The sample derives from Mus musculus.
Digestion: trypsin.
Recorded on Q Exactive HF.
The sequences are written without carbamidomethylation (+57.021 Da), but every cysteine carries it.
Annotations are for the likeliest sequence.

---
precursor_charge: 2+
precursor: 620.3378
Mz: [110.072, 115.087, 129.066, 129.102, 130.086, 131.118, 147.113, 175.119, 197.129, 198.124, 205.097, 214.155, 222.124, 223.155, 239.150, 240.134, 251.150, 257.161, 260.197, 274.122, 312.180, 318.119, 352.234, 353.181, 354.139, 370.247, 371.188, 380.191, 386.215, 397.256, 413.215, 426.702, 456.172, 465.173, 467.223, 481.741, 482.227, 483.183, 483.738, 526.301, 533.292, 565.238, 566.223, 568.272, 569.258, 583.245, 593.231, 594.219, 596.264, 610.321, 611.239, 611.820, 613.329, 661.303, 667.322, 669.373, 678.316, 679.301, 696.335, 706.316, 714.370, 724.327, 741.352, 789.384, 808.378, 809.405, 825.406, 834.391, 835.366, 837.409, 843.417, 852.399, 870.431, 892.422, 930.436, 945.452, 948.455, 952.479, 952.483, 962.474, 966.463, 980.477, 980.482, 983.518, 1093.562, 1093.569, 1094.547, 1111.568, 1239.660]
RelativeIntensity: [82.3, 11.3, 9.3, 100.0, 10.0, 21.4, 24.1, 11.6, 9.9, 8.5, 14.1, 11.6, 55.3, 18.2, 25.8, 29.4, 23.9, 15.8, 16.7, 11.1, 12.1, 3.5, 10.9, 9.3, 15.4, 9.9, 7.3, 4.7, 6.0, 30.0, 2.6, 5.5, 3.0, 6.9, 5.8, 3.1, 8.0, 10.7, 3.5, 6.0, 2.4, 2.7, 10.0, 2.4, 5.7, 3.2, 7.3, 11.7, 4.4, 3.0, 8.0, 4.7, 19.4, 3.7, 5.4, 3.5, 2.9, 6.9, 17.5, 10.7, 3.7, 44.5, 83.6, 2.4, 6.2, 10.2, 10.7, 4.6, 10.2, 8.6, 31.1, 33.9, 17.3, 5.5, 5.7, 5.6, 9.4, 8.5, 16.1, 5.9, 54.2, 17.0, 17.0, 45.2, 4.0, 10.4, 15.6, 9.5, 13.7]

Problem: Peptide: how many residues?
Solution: 10 residues.

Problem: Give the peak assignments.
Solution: {"110.072": "H immonium", "129.102": "y1-18", "130.086": "y1-17", "147.113": "y1", "239.150": "b2-18", "240.134": "b2-17", "257.161": "b2", "260.197": "y2", "352.234": "b3-18", "354.139": "SEH internal", "370.247": "b3", "380.191": "EHI internal", "397.256": "y3", "413.215": "b7-18^2+", "467.223": "SEHI internal", "481.741": "b8-18^2+", "482.227": "b8-17^2+", "483.183": "ESEH internal", "526.301": "y4", "610.321": "b5-17", "611.820": "precursor-17^2+", "613.329": "y5", "714.370": "b6", "825.406": "b7-18", "843.417": "b7", "870.431": "y7", "952.483": "a8", "962.474": "b8-18", "980.482": "b8", "983.518": "y8", "1093.562": "b9", "1094.547": "y9-17", "1111.568": "y9"}

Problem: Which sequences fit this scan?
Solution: KQIQESEHIK - 99%

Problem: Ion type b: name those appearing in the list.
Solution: b2, b3, b6, b7, b8 and b9.

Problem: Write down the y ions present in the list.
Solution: y1, y2, y3, y4, y5, y7, y8 and y9.